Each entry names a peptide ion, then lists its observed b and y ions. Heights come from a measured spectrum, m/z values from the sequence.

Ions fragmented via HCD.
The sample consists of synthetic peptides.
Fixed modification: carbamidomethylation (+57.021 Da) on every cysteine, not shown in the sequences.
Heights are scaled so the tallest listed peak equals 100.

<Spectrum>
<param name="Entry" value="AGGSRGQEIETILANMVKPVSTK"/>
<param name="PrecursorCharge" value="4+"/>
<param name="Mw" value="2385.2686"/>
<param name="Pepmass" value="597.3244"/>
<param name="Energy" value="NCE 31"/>
<peakList>
<Peak MZ="129.066" abundance="7" ion="b2"/>
<Peak MZ="147.113" abundance="19" ion="y1"/>
<Peak MZ="335.193" abundance="11" ion="y3"/>
<Peak MZ="372.175" abundance="11" ion="b8++"/>
<Peak MZ="428.717" abundance="5" ion="b9++"/>
<Peak MZ="429.220" abundance="9" ion="b5"/>
<Peak MZ="445.262" abundance="4" ion="y8++"/>
<Peak MZ="493.239" abundance="6" ion="b10++"/>
<Peak MZ="502.284" abundance="20" ion="y9++"/>
<Peak MZ="531.314" abundance="41" ion="y5"/>
<Peak MZ="537.802" abundance="37" ion="y10++"/>
<Peak MZ="543.762" abundance="6" ion="b11++"/>
<Peak MZ="594.344" abundance="64" ion="y11++"/>
<Peak MZ="614.300" abundance="18" ion="b7"/>
<Peak MZ="634.352" abundance="5" ion="y17+++"/>
<Peak MZ="650.886" abundance="22" ion="y12++"/>
<Peak MZ="659.409" abundance="18" ion="y6"/>
<Peak MZ="701.410" abundance="28" ion="y13++"/>
<Peak MZ="705.393" abundance="5" ion="y19+++"/>
<Peak MZ="743.343" abundance="100" ion="b8"/>
<Peak MZ="753.411" abundance="10" ion="y21+++"/>
<Peak MZ="758.477" abundance="15" ion="y7"/>
<Peak MZ="765.932" abundance="33" ion="y14++"/>
<Peak MZ="772.418" abundance="11" ion="y22+++"/>
<Peak MZ="822.474" abundance="5" ion="y15++"/>
<Peak MZ="856.427" abundance="22" ion="b9"/>
<Peak MZ="889.518" abundance="13" ion="y8"/>
<Peak MZ="985.470" abundance="10" ion="b10"/>
<Peak MZ="1003.560" abundance="29" ion="y9"/>
<Peak MZ="1057.586" abundance="7" ion="y19++"/>
<Peak MZ="1074.598" abundance="29" ion="y10"/>
<Peak MZ="1086.517" abundance="5" ion="b11"/>
<Peak MZ="1187.682" abundance="12" ion="y11"/>
</peakList>
</Spectrum>

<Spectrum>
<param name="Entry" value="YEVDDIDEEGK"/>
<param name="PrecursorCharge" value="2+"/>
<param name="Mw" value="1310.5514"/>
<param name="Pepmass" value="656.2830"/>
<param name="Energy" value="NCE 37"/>
<peakList>
<Peak MZ="147.113" abundance="25" ion="y1"/>
<Peak MZ="204.134" abundance="44" ion="y2"/>
<Peak MZ="293.113" abundance="100" ion="b2"/>
<Peak MZ="333.177" abundance="31" ion="y3"/>
<Peak MZ="462.219" abundance="28" ion="y4"/>
<Peak MZ="577.246" abundance="44" ion="y5"/>
<Peak MZ="690.330" abundance="26" ion="y6"/>
<Peak MZ="805.357" abundance="23" ion="y7"/>
<Peak MZ="920.384" abundance="40" ion="y8"/>
<Peak MZ="1019.453" abundance="36" ion="y9"/>
<Peak MZ="1148.495" abundance="5" ion="y10"/>
</peakList>
</Spectrum>

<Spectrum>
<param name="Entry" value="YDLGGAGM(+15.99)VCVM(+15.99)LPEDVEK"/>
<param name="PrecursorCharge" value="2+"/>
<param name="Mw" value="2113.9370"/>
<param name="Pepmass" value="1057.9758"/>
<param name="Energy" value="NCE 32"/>
<peakList>
<Peak MZ="147.113" abundance="7" ion="y1"/>
<Peak MZ="276.155" abundance="11" ion="y2"/>
<Peak MZ="279.098" abundance="17" ion="b2"/>
<Peak MZ="375.224" abundance="12" ion="y3"/>
<Peak MZ="392.182" abundance="3" ion="b3"/>
<Peak MZ="449.203" abundance="2" ion="b4"/>
<Peak MZ="490.251" abundance="14" ion="y4"/>
<Peak MZ="506.225" abundance="4" ion="b5"/>
<Peak MZ="577.262" abundance="6" ion="b6"/>
<Peak MZ="619.293" abundance="5" ion="y5"/>
<Peak MZ="634.283" abundance="4" ion="b7"/>
<Peak MZ="716.346" abundance="100" ion="y6"/>
<Peak MZ="781.319" abundance="6" ion="b8"/>
<Peak MZ="829.430" abundance="24" ion="y7"/>
<Peak MZ="833.878" abundance="1" ion="y15++"/>
<Peak MZ="862.389" abundance="5" ion="y16++"/>
<Peak MZ="880.387" abundance="4" ion="b9"/>
<Peak MZ="918.931" abundance="2" ion="y17++"/>
<Peak MZ="976.466" abundance="17" ion="y8"/>
<Peak MZ="1075.534" abundance="11" ion="y9"/>
<Peak MZ="1139.486" abundance="2" ion="b11"/>
<Peak MZ="1235.565" abundance="21" ion="y10"/>
<Peak MZ="1286.521" abundance="2" ion="b12"/>
<Peak MZ="1334.633" abundance="9" ion="y11"/>
<Peak MZ="1481.668" abundance="3" ion="y12"/>
<Peak MZ="1538.690" abundance="7" ion="y13"/>
<Peak MZ="1723.770" abundance="2" ion="y16"/>
</peakList>
</Spectrum>

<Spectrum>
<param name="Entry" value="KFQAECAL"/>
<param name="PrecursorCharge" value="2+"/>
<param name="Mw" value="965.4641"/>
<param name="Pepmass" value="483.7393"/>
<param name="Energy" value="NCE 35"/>
<peakList>
<Peak MZ="132.102" abundance="100" ion="y1"/>
<Peak MZ="203.139" abundance="39" ion="y2"/>
<Peak MZ="276.171" abundance="10" ion="b2"/>
<Peak MZ="302.658" abundance="9" ion="b5++"/>
<Peak MZ="363.170" abundance="13" ion="y3"/>
<Peak MZ="382.673" abundance="2" ion="b6++"/>
<Peak MZ="404.229" abundance="28" ion="b3"/>
<Peak MZ="475.266" abundance="33" ion="b4"/>
<Peak MZ="604.309" abundance="58" ion="b5"/>
<Peak MZ="764.340" abundance="45" ion="b6"/>
<Peak MZ="835.377" abundance="32" ion="b7"/>
</peakList>
</Spectrum>

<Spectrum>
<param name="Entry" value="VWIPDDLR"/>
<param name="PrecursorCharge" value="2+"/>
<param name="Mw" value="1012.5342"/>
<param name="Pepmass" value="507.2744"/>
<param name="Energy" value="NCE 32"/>
<peakList>
<Peak MZ="175.119" abundance="3" ion="y1"/>
<Peak MZ="286.155" abundance="73" ion="b2"/>
<Peak MZ="288.203" abundance="35" ion="y2"/>
<Peak MZ="308.158" abundance="6" ion="y5++"/>
<Peak MZ="364.701" abundance="1" ion="y6++"/>
<Peak MZ="399.239" abundance="2" ion="b3"/>
<Peak MZ="403.230" abundance="10" ion="y3"/>
<Peak MZ="518.257" abundance="2" ion="y4"/>
<Peak MZ="615.310" abundance="100" ion="y5"/>
<Peak MZ="728.394" abundance="41" ion="y6"/>
<Peak MZ="914.473" abundance="5" ion="y7"/>
</peakList>
</Spectrum>

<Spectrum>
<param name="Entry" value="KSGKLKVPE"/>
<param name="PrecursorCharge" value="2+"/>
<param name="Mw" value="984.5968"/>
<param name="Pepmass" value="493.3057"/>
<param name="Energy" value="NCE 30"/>
<peakList>
<Peak MZ="245.113" abundance="100" ion="y2"/>
<Peak MZ="344.182" abundance="6" ion="y3"/>
<Peak MZ="371.253" abundance="3" ion="b7++"/>
<Peak MZ="401.251" abundance="4" ion="b4"/>
<Peak MZ="419.779" abundance="5" ion="b8++"/>
<Peak MZ="514.335" abundance="4" ion="b5"/>
<Peak MZ="642.430" abundance="6" ion="b6"/>
<Peak MZ="741.498" abundance="44" ion="b7"/>
<Peak MZ="770.477" abundance="5" ion="y7"/>
<Peak MZ="857.509" abundance="10" ion="y8"/>
</peakList>
</Spectrum>

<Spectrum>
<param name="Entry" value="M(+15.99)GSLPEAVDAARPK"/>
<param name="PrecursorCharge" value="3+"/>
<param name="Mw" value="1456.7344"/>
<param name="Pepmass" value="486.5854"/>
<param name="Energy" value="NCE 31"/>
<peakList>
<Peak MZ="147.113" abundance="8" ion="y1"/>
<Peak MZ="205.064" abundance="8" ion="b2"/>
<Peak MZ="244.166" abundance="5" ion="y2"/>
<Peak MZ="271.674" abundance="5" ion="y5++"/>
<Peak MZ="292.096" abundance="7" ion="b3"/>
<Peak MZ="329.188" abundance="7" ion="y6++"/>
<Peak MZ="378.722" abundance="8" ion="y7++"/>
<Peak MZ="400.267" abundance="3" ion="y3"/>
<Peak MZ="405.180" abundance="6" ion="b4"/>
<Peak MZ="414.240" abundance="4" ion="y8++"/>
<Peak MZ="471.304" abundance="16" ion="y4"/>
<Peak MZ="527.288" abundance="44" ion="y10++"/>
<Peak MZ="542.341" abundance="34" ion="y5"/>
<Peak MZ="583.830" abundance="4" ion="y11++"/>
<Peak MZ="607.795" abundance="1" ion="b12++"/>
<Peak MZ="631.276" abundance="13" ion="b6"/>
<Peak MZ="655.857" abundance="5" ion="y13++"/>
<Peak MZ="657.368" abundance="100" ion="y6"/>
<Peak MZ="702.313" abundance="13" ion="b7"/>
<Peak MZ="756.436" abundance="17" ion="y7"/>
<Peak MZ="827.473" abundance="12" ion="y8"/>
<Peak MZ="1053.569" abundance="4" ion="y10"/>
</peakList>
</Spectrum>

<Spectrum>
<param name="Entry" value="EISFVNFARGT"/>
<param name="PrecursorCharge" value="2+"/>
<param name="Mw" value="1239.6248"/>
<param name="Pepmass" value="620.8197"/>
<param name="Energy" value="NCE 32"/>
<peakList>
<Peak MZ="243.134" abundance="14" ion="b2"/>
<Peak MZ="330.166" abundance="6" ion="b3"/>
<Peak MZ="333.188" abundance="6" ion="y3"/>
<Peak MZ="404.225" abundance="15" ion="y4"/>
<Peak MZ="477.234" abundance="2" ion="b4"/>
<Peak MZ="551.294" abundance="20" ion="y5"/>
<Peak MZ="665.337" abundance="87" ion="y6"/>
<Peak MZ="764.405" abundance="60" ion="y7"/>
<Peak MZ="911.473" abundance="27" ion="y8"/>
<Peak MZ="998.505" abundance="100" ion="y9"/>
</peakList>
</Spectrum>

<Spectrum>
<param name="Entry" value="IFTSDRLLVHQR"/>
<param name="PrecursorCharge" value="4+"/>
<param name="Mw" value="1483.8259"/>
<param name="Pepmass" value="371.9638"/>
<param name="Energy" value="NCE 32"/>
<peakList>
<Peak MZ="175.119" abundance="26" ion="y1"/>
<Peak MZ="220.622" abundance="20" ion="y3++"/>
<Peak MZ="261.160" abundance="2" ion="b2"/>
<Peak MZ="270.156" abundance="3" ion="y4++"/>
<Peak MZ="303.178" abundance="20" ion="y2"/>
<Peak MZ="307.863" abundance="1" ion="y7+++"/>
<Peak MZ="326.698" abundance="1" ion="y5++"/>
<Peak MZ="375.216" abundance="2" ion="y9+++"/>
<Peak MZ="408.898" abundance="6" ion="y10+++"/>
<Peak MZ="440.236" abundance="42" ion="y3"/>
<Peak MZ="461.291" abundance="32" ion="y7++"/>
<Peak MZ="518.804" abundance="10" ion="y8++"/>
<Peak MZ="539.305" abundance="23" ion="y4"/>
<Peak MZ="562.320" abundance="100" ion="y9++"/>
<Peak MZ="591.835" abundance="2" ion="b10++"/>
<Peak MZ="612.844" abundance="98" ion="y10++"/>
<Peak MZ="652.389" abundance="10" ion="y5"/>
<Peak MZ="686.378" abundance="10" ion="y11++"/>
<Peak MZ="720.367" abundance="3" ion="b6"/>
<Peak MZ="765.473" abundance="8" ion="y6"/>
<Peak MZ="833.452" abundance="3" ion="b7"/>
</peakList>
</Spectrum>

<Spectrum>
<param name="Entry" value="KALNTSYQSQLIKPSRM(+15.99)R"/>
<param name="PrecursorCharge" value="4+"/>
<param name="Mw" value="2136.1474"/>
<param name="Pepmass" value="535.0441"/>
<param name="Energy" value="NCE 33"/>
<peakList>
<Peak MZ="175.119" abundance="19" ion="y1"/>
<Peak MZ="200.139" abundance="5" ion="b2"/>
<Peak MZ="264.661" abundance="1" ion="b5++"/>
<Peak MZ="308.177" abundance="4" ion="b6++"/>
<Peak MZ="313.223" abundance="8" ion="b3"/>
<Peak MZ="322.154" abundance="1" ion="y2"/>
<Peak MZ="331.674" abundance="9" ion="y5++"/>
<Peak MZ="339.539" abundance="3" ion="y8+++"/>
<Peak MZ="389.708" abundance="2" ion="b7++"/>
<Peak MZ="395.721" abundance="15" ion="y6++"/>
<Peak MZ="411.236" abundance="11" ion="y10+++"/>
<Peak MZ="427.266" abundance="7" ion="b4"/>
<Peak MZ="452.263" abundance="35" ion="y7++"/>
<Peak MZ="453.738" abundance="3" ion="b8++"/>
<Peak MZ="453.922" abundance="1" ion="y11+++"/>
<Peak MZ="497.254" abundance="7" ion="b9++"/>
<Peak MZ="508.277" abundance="4" ion="y12+++"/>
<Peak MZ="508.805" abundance="48" ion="y8++"/>
<Peak MZ="528.314" abundance="13" ion="b5"/>
<Peak MZ="537.287" abundance="2" ion="y13+++"/>
<Peak MZ="561.283" abundance="2" ion="b10++"/>
<Peak MZ="572.835" abundance="34" ion="y9++"/>
<Peak MZ="615.346" abundance="35" ion="b6"/>
<Peak MZ="616.351" abundance="100" ion="y10++"/>
<Peak MZ="662.340" abundance="5" ion="y5"/>
<Peak MZ="674.367" abundance="2" ion="b12++"/>
<Peak MZ="680.380" abundance="31" ion="y11++"/>
<Peak MZ="738.414" abundance="5" ion="b13++"/>
<Peak MZ="761.912" abundance="13" ion="y12++"/>
<Peak MZ="778.409" abundance="19" ion="b7"/>
<Peak MZ="805.428" abundance="6" ion="y13++"/>
<Peak MZ="855.951" abundance="3" ion="y14++"/>
<Peak MZ="906.468" abundance="5" ion="b8"/>
<Peak MZ="912.973" abundance="2" ion="y15++"/>
<Peak MZ="993.500" abundance="1" ion="b9"/>
</peakList>
</Spectrum>

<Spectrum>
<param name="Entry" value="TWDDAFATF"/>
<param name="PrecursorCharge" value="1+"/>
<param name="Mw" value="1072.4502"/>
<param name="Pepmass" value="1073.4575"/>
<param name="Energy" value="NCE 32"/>
<peakList>
<Peak MZ="267.134" abundance="51" ion="y2"/>
<Peak MZ="288.134" abundance="100" ion="b2"/>
<Peak MZ="403.161" abundance="100" ion="b3"/>
<Peak MZ="518.188" abundance="69" ion="b4"/>
<Peak MZ="589.225" abundance="61" ion="b5"/>
<Peak MZ="736.294" abundance="23" ion="b6"/>
</peakList>
</Spectrum>

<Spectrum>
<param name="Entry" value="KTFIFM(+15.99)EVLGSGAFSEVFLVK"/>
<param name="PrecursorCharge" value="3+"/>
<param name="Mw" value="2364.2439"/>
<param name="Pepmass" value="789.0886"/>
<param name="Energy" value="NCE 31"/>
<peakList>
<Peak MZ="147.113" abundance="39" ion="y1"/>
<Peak MZ="246.181" abundance="24" ion="y2"/>
<Peak MZ="359.265" abundance="20" ion="y3"/>
<Peak MZ="377.218" abundance="6" ion="b3"/>
<Peak MZ="392.707" abundance="18" ion="b6++"/>
<Peak MZ="457.228" abundance="16" ion="b7++"/>
<Peak MZ="484.776" abundance="8" ion="y8++"/>
<Peak MZ="490.302" abundance="27" ion="b4"/>
<Peak MZ="506.334" abundance="41" ion="y4"/>
<Peak MZ="506.762" abundance="16" ion="b8++"/>
<Peak MZ="592.322" abundance="8" ion="y11++"/>
<Peak MZ="637.371" abundance="25" ion="b5"/>
<Peak MZ="699.360" abundance="6" ion="b13++"/>
<Peak MZ="734.445" abundance="31" ion="y6"/>
<Peak MZ="784.406" abundance="18" ion="b6"/>
<Peak MZ="821.477" abundance="100" ion="y7"/>
<Peak MZ="913.449" abundance="65" ion="b7"/>
<Peak MZ="968.545" abundance="88" ion="y8"/>
<Peak MZ="1012.517" abundance="80" ion="b8"/>
<Peak MZ="1039.582" abundance="24" ion="y9"/>
<Peak MZ="1096.604" abundance="45" ion="y10"/>
<Peak MZ="1125.601" abundance="29" ion="b9"/>
<Peak MZ="1182.623" abundance="14" ion="b10"/>
<Peak MZ="1183.636" abundance="18" ion="y11"/>
<Peak MZ="1240.657" abundance="47" ion="y12"/>
<Peak MZ="1353.741" abundance="22" ion="y13"/>
<Peak MZ="1397.713" abundance="8" ion="b13"/>
</peakList>
</Spectrum>

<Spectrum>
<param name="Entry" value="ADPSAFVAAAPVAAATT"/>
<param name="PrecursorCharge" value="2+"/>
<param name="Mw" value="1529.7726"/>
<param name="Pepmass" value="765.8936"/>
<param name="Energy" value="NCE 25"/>
<peakList>
<Peak MZ="120.066" abundance="4" ion="y1"/>
<Peak MZ="187.071" abundance="2" ion="b2"/>
<Peak MZ="221.113" abundance="45" ion="y2"/>
<Peak MZ="284.124" abundance="3" ion="b3"/>
<Peak MZ="292.150" abundance="6" ion="y3"/>
<Peak MZ="363.187" abundance="4" ion="y4"/>
<Peak MZ="371.156" abundance="8" ion="b4"/>
<Peak MZ="434.225" abundance="8" ion="y5"/>
<Peak MZ="442.193" abundance="31" ion="b5"/>
<Peak MZ="589.262" abundance="62" ion="b6"/>
<Peak MZ="630.346" abundance="64" ion="y7"/>
<Peak MZ="688.330" abundance="100" ion="b7"/>
<Peak MZ="701.383" abundance="57" ion="y8"/>
<Peak MZ="759.367" abundance="53" ion="b8"/>
<Peak MZ="772.420" abundance="12" ion="y9"/>
<Peak MZ="830.404" abundance="69" ion="b9"/>
<Peak MZ="843.457" abundance="21" ion="y10"/>
<Peak MZ="901.441" abundance="59" ion="b10"/>
<Peak MZ="942.525" abundance="7" ion="y11"/>
<Peak MZ="998.494" abundance="1" ion="b11"/>
<Peak MZ="1089.594" abundance="5" ion="y12"/>
<Peak MZ="1097.563" abundance="7" ion="b12"/>
<Peak MZ="1160.631" abundance="1" ion="y13"/>
<Peak MZ="1168.600" abundance="8" ion="b13"/>
<Peak MZ="1239.637" abundance="8" ion="b14"/>
<Peak MZ="1310.674" abundance="9" ion="b15"/>
</peakList>
</Spectrum>